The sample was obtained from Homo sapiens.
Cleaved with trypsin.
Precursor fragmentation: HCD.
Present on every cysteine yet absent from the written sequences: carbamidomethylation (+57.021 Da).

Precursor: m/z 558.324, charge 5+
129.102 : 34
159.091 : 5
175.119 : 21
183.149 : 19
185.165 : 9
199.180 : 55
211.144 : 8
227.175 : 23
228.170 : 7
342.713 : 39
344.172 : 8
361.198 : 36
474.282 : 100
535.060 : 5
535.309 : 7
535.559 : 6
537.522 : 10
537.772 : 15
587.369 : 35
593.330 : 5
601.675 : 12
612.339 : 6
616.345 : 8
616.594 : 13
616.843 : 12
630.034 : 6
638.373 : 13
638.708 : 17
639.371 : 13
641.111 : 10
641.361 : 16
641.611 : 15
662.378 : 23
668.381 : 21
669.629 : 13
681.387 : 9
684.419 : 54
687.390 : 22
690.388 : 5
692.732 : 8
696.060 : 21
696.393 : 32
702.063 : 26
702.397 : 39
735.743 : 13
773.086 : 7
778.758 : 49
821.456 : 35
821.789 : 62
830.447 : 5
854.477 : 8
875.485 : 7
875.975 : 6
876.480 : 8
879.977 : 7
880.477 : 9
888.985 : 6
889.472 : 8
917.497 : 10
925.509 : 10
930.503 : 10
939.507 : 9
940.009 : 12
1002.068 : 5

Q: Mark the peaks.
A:
175.119: y1 +R
361.198: y2 +W
474.282: y3 +I
587.369: y4 +I
684.419: y5 +P
342.713: y5^2
638.373: y17^3
735.743: y19^3 +YE
778.758: y20^3 +E
821.456: y21^3 +K
854.477: y22^3 +V
227.175: b2 +LI
875.485: b7
601.675: b16^3
639.371: b17^3 +L
1002.068: b18^2 +S
668.381: b18^3
702.063: b19^3 +T
344.172: y2-NH3
199.180: a2
183.149: int(PI-CO)
211.144: int(PI)
228.170: int(VK)
159.091: Imm-W
638.708: y17^3+i
702.397: b19^3+i
821.789: y21^3+i

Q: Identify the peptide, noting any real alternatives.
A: LIVKEYEVRSSGRVVSLSTPIIWR (very high)